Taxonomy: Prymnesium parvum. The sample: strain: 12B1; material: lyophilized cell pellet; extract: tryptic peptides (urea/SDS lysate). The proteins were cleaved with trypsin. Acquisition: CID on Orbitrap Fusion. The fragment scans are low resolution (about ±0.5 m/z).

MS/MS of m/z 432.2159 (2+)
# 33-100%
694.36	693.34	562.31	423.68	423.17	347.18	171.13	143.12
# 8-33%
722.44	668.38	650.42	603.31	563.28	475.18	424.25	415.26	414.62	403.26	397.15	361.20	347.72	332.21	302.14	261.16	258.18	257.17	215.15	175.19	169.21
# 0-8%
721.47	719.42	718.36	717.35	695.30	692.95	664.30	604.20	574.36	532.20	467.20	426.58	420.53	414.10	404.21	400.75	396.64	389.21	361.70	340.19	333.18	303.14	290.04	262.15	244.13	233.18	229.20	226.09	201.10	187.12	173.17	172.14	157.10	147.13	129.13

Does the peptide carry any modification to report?
None to report.

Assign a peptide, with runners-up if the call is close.
GLMETANK
Probability correct: 0.99

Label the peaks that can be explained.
[(693.34, "y6"), (423.68, "precursor-H2O^2"), (562.31, "y5"), (694.36, "y6 M+1"), (171.13, "b2"), (347.18, "y6^2"), (143.12, "a2"), (302.14, "b3"), (563.28, "y5 M+1"), (261.16, "y2"), (415.26, "y4-H2O"), (332.21, "y3"), (603.31, "b6"), (403.26, "a4"), (147.13, "y1"), (532.20, "b5"), (129.13, "y1-H2O"), (717.35, "b7"), (604.20, "b6 M+1"), (244.13, "y2-NH3")]

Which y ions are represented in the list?
y1, y2, y3, y5 and y6.